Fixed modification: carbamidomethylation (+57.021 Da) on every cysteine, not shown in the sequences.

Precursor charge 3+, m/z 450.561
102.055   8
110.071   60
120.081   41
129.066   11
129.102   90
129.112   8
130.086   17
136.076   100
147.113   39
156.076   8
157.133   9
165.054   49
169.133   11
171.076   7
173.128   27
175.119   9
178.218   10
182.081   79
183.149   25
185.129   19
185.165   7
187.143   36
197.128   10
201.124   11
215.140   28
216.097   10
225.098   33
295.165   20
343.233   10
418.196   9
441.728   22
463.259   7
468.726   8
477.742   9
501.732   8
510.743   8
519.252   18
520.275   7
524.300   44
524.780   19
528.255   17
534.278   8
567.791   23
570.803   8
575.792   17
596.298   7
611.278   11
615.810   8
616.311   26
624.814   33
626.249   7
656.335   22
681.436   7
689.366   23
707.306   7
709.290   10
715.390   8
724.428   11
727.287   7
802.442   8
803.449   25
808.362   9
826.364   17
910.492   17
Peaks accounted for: y(1) at 182.081, y(2) at 295.165, y(4) at 524.300, y(6) at 724.428, y(8) at 910.492, y(10)^2 at 567.791, y(11)^2 at 624.814, b(2) at 216.097, b(6) at 626.249, b(7) at 727.287, b(8) at 826.364, b(9)^2 at 477.742, b(10)^2 at 528.255, y(11)-H2O^2 at 615.810, y(11)-NH3^2 at 616.311, b(7)-H2O at 709.290, b(8)-H2O at 808.362, b(9)-H2O^2 at 468.726, b(10)-H2O^2 at 519.252, b(11)-H2O^2 at 575.792, internal TV-CO at 173.128, internal TL-CO at 187.143, internal TL-H2O at 197.128, internal TV at 201.124, internal TL at 215.140, internal SH at 225.098, internal KTL at 343.233, E immonium at 102.055, H immonium at 110.071, Y immonium at 136.076
Peptide matches:
- TNSHGETVKTLY (high, 99%)
PTMs: none | Elemental formula: C58H92N16O21 | Theoretical neutral mass: 1348.6623 Da | Explained intensity: 55% | Bonds covered: 9 of 11 | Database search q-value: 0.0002 | Observed mass: 1348.661 Da | Specificity: one end was not made by the enzyme

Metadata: Experimental condition: run type: standard; material: synthetic tryptic peptide pool. The measurements used Orbitrap Fusion ETD as the mass spectrometer and HCD for fragmentation. Material: synthetic peptides.